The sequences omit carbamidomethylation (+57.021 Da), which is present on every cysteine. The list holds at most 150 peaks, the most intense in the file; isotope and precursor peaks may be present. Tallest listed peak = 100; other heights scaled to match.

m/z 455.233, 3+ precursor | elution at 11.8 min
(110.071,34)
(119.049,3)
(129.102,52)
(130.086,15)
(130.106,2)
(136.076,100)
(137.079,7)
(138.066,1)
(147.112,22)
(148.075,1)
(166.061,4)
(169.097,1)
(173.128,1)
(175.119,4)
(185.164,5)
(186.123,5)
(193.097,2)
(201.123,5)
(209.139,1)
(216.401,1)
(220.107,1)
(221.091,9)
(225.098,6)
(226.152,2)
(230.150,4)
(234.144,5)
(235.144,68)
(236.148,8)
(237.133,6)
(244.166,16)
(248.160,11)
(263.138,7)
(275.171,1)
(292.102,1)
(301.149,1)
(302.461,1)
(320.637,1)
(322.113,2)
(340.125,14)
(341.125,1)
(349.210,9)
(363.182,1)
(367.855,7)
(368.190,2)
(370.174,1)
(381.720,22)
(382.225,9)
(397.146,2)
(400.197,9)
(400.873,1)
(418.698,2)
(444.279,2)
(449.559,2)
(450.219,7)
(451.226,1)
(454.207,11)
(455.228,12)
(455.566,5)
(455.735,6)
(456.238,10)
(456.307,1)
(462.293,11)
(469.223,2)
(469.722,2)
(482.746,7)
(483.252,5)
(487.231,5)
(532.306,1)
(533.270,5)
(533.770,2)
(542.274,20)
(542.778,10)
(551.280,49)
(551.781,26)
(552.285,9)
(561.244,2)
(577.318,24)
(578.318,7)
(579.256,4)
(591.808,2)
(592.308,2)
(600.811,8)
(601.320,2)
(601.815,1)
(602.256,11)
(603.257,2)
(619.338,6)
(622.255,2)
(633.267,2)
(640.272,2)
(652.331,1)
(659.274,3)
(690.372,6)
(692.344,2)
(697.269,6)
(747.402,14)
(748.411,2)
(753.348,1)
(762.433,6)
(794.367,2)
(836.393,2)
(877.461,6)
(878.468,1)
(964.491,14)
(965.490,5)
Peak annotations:
y1	147.112
y2	248.160
y3	349.210
y4	462.293
y5	577.318
y7	762.433
y7(2+)	381.720
y8	877.461
y9	964.491
y9(2+)	482.746
y10(2+)	551.280
y10(3+)	367.855
y11(2+)	600.811
b2	263.138
b3	400.197
b4	487.231
b5	602.256
b6	659.274
y1-18	129.102
y1-17	130.086
y2-18	230.150
y4-18	444.279
y10-18(2+)	542.274
y11-18(2+)	591.808
b4-18	469.223
a2	235.144
precursor-17(3+)	449.559
int GK	186.123
int VH-28	209.139
int HS	225.098
int VH	237.133
int DGK	301.149
int HSD-18	322.113
int HSD	340.125
int HSDG	397.146
imm H	110.071
imm Y	136.076
y1-18 M+1	130.106
imm Y M+1	137.079
a2 M+1	236.148
int HSD M+1	341.125
y10(3+) M+1	368.190
y7(2+) M+1	382.225
y9(2+) M+1	483.252
y10-18(2+) M+1	542.778
y10(2+) M+1	551.781
y10(2+) M+2	552.285
y5 M+1	578.318
y11-18(2+) M+1	592.308
b5 M+1	603.257
y8 M+1	878.468
y9 M+1	965.490
Suggested sequence: YVHSDGKDLTTK (prob. 0.99)
Modifications: none
Monoisotopic mass: 1362.6779 Da
Share of listed intensity explained: 77%
Backbone bonds with an ion: 11 of 11
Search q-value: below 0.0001
Protein match: Apolipophorins (100120378, A0A7M7G5E8)
Position in protein: 1612-1623
Order not shown by the fragments: none

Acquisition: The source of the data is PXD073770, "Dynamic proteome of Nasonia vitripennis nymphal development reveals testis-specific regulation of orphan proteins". The sample originates from Nasonia vitripennis. The peptides result from digestion with trypsin. The instrument used was Q Exactive HF.